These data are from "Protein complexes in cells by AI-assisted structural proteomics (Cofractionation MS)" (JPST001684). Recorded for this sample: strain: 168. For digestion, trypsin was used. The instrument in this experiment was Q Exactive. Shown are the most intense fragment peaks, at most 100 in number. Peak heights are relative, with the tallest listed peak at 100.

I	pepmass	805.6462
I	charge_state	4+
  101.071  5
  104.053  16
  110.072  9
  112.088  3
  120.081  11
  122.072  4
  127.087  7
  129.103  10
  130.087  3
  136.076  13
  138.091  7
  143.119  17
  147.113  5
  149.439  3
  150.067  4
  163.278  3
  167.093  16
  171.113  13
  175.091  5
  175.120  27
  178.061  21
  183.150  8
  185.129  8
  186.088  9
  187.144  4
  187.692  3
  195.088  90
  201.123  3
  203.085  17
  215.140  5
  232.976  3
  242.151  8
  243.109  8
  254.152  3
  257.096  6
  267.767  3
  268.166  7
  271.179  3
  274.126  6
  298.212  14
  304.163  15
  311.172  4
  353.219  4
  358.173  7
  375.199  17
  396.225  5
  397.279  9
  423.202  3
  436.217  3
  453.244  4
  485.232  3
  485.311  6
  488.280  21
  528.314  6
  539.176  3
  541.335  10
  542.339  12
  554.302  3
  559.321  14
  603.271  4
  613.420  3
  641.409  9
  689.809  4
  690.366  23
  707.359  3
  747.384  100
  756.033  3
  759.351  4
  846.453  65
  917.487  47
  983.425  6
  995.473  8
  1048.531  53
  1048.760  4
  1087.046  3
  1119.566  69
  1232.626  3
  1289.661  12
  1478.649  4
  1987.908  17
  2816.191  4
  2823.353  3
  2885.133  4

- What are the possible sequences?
  GHPEFGHTAGVDATTGPLGQGIAMAVGMAIAER [very high, 99%]

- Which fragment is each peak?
  y7 747.384 | b2 195.088 | y11 1119.566 | y8 846.453 | y10 1048.531 | y9 917.487 | y1 175.120 | y6 690.366 | y4 488.280 | internal AM 203.085 | internal LG-CO 143.119 | b21 1987.908 | y3 375.199 | a2 167.093 | immonium M 104.053 | y2 304.163 | y5 559.321 | internal LG 171.113 | y13 1289.661 | immonium F 120.081 | internal GQ 186.088 | immonium H 110.072 | internal GIA 242.151 | internal IA 185.129 | internal GQG 243.109 | internal GPL 268.166 | y3-NH3 358.173 | b3-H2O 274.126 | internal AM-CO 175.091 | internal PLGQ 396.225 | immonium Q 101.071 | b12++ 603.271 | b16-H2O++ 759.351 | internal PLGQG 453.244 | b15 1478.649 | immonium R-NH3 112.088

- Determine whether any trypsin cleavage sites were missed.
  None were missed.